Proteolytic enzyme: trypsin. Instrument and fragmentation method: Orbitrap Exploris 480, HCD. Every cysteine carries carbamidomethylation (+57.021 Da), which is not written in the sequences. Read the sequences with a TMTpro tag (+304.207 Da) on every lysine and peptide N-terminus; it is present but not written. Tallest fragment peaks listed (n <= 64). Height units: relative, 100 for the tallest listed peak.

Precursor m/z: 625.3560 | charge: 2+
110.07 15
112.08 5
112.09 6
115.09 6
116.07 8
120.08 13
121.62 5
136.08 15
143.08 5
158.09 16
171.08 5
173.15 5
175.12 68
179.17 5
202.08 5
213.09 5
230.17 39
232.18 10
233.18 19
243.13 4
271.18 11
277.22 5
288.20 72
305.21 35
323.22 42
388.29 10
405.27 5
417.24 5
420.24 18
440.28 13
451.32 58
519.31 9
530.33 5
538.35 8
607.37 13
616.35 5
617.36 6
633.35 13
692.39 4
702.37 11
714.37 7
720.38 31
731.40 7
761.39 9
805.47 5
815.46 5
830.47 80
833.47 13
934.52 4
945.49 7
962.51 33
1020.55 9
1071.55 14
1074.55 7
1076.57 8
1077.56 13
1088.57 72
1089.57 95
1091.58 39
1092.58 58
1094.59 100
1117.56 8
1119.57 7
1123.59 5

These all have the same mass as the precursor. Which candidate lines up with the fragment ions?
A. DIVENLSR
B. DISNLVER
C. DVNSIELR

Answer: C (DVNSIELR). The matched b and y ions number 3 for A, 3 for B and 13 for C.

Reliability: 99%
Marked peaks: 112.09 -> Imm-R-NH3 | 158.09 -> y1-NH3 | 175.12 -> y1 | 271.18 -> y2-NH3 | 288.20 -> y2 | 305.21 -> cleaved tag | 417.24 -> y3 | 420.24 -> b1 | 519.31 -> b2 | 530.33 -> y4 | 616.35 -> parent-H2O^2 | 617.36 -> y5 | 633.35 -> b3 | 692.39 -> a4 | 702.37 -> b4-H2O | 714.37 -> y6-NH3 | 720.38 -> b4 | 731.40 -> y6 | 805.47 -> a5 | 815.46 -> b5-H2O | 830.47 -> y7 | 833.47 -> b5 | 934.52 -> a6 | 945.49 -> b6-NH3 | 962.51 -> b6